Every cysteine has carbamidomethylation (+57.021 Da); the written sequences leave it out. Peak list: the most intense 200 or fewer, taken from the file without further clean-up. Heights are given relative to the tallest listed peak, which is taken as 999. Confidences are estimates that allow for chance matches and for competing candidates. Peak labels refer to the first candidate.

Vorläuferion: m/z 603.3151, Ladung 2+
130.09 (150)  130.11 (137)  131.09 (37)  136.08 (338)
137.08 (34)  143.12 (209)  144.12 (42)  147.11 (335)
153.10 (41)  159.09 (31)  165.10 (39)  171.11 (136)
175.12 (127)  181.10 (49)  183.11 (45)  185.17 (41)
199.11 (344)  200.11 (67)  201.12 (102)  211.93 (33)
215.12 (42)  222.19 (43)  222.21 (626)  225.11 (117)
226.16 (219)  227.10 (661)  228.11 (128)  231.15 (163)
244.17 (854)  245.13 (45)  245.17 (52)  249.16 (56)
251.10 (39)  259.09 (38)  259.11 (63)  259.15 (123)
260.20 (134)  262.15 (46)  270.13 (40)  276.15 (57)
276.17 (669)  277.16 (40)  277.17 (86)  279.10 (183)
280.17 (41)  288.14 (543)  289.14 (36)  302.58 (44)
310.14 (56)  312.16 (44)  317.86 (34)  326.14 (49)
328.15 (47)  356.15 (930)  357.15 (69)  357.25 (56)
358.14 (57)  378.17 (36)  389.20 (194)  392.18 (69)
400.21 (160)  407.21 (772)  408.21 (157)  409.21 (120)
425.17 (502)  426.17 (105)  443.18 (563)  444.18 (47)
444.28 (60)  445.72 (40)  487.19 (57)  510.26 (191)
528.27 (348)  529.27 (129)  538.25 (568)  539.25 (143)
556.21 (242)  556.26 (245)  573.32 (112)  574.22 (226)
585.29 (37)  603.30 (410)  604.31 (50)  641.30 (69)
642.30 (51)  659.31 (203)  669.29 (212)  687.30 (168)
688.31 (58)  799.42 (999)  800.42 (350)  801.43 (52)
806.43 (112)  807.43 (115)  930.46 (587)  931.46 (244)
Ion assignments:
y1 +K: 147.11
y2 +P: 244.17
y3 +I: 357.25
y4 +S: 444.28
y5 +E: 573.32
y7 +PE: 799.42
y7^2: 400.21
y8 +M: 930.46
b2 +FK: 276.17
b3 +M: 407.21
y1-17: 130.09
y2-18: 226.16
b2-17: 259.15
b3-18: 389.20
int(PEE): 356.15
int(MPE): 358.14
int(PEES): 443.18
int(MPEE): 487.19
int(PEESI): 556.26
y1-17 13C: 131.09
y2 13C: 245.17
b2 13C: 277.17
int(PEE) 13C: 357.15
b3 13C: 408.21
int(PEES) 13C: 444.18
y7 13C: 800.42
y7 13C2: 801.43
y8 13C: 931.46
ID: FKMPEESIPK
Certainty: 99%
Formula: C55H88N12O16S
Theoretical neutral mass: 1204.6162 Da
Precursor error: -0.5 ppm
Explained intensity: 47%
Backbone bonds with an ion: 7 of 9
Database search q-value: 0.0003
Order not shown by the fragments: F1-K2, P4-E5

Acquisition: The sample was obtained from Cajanus cajan. Protease used: trypsin. Tandem mass spectra were obtained on Q Exactive HF.